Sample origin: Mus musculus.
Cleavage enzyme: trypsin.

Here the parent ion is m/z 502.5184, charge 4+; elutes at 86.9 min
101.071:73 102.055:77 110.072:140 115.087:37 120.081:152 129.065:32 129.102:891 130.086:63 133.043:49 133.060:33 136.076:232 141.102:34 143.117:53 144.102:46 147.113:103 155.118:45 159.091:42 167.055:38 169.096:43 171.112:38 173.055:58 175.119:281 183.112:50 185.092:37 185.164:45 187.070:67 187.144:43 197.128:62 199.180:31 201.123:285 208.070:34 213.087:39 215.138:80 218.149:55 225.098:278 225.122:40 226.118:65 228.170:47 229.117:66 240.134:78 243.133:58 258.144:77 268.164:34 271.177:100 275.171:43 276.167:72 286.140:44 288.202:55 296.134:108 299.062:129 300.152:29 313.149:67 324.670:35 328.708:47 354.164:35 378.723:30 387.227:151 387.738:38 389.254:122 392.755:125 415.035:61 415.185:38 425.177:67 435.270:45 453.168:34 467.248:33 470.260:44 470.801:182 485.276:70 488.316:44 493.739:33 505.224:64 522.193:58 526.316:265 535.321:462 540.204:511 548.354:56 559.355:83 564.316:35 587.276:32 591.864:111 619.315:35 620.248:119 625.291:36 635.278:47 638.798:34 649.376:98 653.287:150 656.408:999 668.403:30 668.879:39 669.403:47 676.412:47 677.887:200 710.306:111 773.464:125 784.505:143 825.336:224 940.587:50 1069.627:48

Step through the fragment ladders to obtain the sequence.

For the precursor at m/z 502.5184 in charge state 4+, the neutral mass is 2006.044 Da.

y series, read from the C-terminus, beginning at water plus a proton (19.018):
y1 175.119: +156.101 = R
y2 276.167: +101.048 = T
y3 389.254: +113.087 = L/I
y4 488.316: +99.062 = V
y5 559.355: +71.039 = A
y6 656.408: +97.053 = P
y7 784.505: +128.097 = K
y(n) 940.587: +156.082 = perhaps R, or G + V (order unknown)
y(n) 1069.627: +129.040 = E
What remains between the final y ion and the whole peptide (MH+)? 937.42 = residues left unassigned

b-ion ladder, read starting at the N-terminus, from a single proton (1.007):
b2 225.098: +224.091 = perhaps H + S (order unknown)
b3 296.134: +71.036 = A
b4 425.177: +129.043 = E
b5 540.204: +115.027 = D
b6 653.287: +113.083 = L/I
b7 710.306: +57.019 = G
b8 825.336: +115.030 = a mass that would fit D

Across the two ladders, b 825.336 to the complement of y 1069.627: 113.10 = L/I

What the steps support is <gap 224.091>AEDLG<gap 115.030>LE<gap 156.082>KPAVLTR; they leave the rest open. I and L are not distinguished.

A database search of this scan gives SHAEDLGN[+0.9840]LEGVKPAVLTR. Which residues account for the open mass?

224.091 = SH (calculated 224.091)
115.030 = N[+0.9840] (calculated 115.027)
156.082 = GV (calculated 156.090)
Whole peptide: calculated 2006.043 Da, measured 2006.044.

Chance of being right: 0.99
Peak labels: 175.119: y1 +R; 276.167: y2 +T; 389.254: y3 +L; 488.316: y4 +V; 559.355: y5 +A; 656.408: y6 +P; 328.708: y6++; 784.505: y7 +K; 392.755: y7++; 940.587: y9 +GV; 470.801: y9++; 1069.627: y10 +E; 535.321: y10++; 591.864: y11++ +L; 649.376: y12++ +N[+0.9840]; 677.887: y13++ +G; 225.098: b2 +SH; 296.134: b3 +A; 425.177: b4 +E; 540.204: b5 +D; 653.287: b6 +L; 710.306: b7 +G; 825.336: b8 +N[+0.9840]; 271.177: y5-H2O++; 526.316: y10-H2O++; 668.879: y13-H2O++; 522.193: b5-H2O; 635.278: b6-H2O; 625.291: a6; 141.102: int(PA-CO); 143.117: int(LG-CO); 169.096: int(PA); 171.112: int(LG); 173.055: int(GN[+0.9840]); 187.070: int(EG); 187.144: int(LT-CO); 197.128: int(LT-H2O); 201.123: int(DL-CO); 215.138: int(LT); 225.122: int(LE-H2O); 228.170: int(VK); 229.117: int(DL); 243.133: int(LE); 268.164: int(PAV); 286.140: int(DLG); 415.185: int(EDLG); 102.055: immonium E; 110.072: immonium H